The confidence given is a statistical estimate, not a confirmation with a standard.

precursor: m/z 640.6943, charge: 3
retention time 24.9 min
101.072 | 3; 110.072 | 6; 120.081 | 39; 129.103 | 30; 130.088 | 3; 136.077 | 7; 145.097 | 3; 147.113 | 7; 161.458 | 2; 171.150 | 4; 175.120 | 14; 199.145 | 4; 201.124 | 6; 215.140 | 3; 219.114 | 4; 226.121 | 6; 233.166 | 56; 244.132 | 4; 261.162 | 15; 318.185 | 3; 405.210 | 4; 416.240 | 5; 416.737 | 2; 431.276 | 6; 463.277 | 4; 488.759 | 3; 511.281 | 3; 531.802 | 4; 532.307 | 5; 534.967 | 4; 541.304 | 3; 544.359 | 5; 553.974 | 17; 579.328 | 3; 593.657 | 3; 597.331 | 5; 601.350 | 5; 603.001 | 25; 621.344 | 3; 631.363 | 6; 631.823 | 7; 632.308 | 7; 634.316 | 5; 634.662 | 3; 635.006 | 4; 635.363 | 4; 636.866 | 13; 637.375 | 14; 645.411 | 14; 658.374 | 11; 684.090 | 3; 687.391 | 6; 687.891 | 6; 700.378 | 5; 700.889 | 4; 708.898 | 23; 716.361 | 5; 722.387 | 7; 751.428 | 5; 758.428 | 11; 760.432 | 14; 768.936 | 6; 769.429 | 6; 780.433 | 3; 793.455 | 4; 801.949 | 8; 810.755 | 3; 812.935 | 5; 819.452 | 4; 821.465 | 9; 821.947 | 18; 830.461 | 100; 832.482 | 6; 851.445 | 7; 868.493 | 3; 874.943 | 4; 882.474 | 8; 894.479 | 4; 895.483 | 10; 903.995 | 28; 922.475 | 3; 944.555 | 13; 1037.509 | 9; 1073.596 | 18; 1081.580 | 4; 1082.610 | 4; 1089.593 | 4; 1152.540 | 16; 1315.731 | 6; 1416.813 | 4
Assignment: LFGSVTNKEIADTLKQR
Assignment confidence: almost certain
Chemical formula: C84H142N24O27
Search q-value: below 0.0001
From protein: Large ribosomal subunit protein bL9 (rplI, A0A8S0Y1P9)
Organism: Acididesulfobacillus acetoxydans
Stretches of unproven order: K15-Q16
Peak labels: 101.07 = imm. Q, 120.08 = imm. F, 175.12 = y1, 201.12 = internal VT, 215.14 = internal TL, 226.12 = internal GSV-H2O, 233.17 = a2, 244.13 = internal GSV, 261.16 = b2, 318.19 = b3, 405.21 = b4, 416.24 = y7++, 431.28 = y3, 488.76 = b9++, 534.97 = y14+++, 544.36 = y4, 553.97 = y15+++, 601.35 = y10++, 603.00 = y16+++, 635.01 = prec-NH3+++, 645.41 = y5, 658.37 = y11++, 700.38 = y12-NH3++, 708.90 = y12++, 758.43 = y13++, 760.43 = y6, 801.95 = y14++, 821.47 = y15-H2O++, 821.95 = y15-NH3++, 830.46 = y15++, 895.48 = y16-NH3++, 904.00 = y16++, 944.56 = y8, 1073.60 = y9, 1089.59 = b10, 1315.73 = y11, 1416.81 = y12

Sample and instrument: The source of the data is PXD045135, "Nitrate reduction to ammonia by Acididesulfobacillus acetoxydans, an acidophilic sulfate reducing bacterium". The biological material was derived from Acididesulfobacillus acetoxydans. Conditions of this sample: strain: DSM 29876; material: cells; medium: anoxic basal medium with glycerol and yeast extract; time: mid-exponential phase; treatment: sulfate as electron acceptor (20 mM sulfate). Enzymatic digestion was performed using trypsin. For these measurements the instrument was Orbitrap Exploris 480 and fragmentation was done by HCD.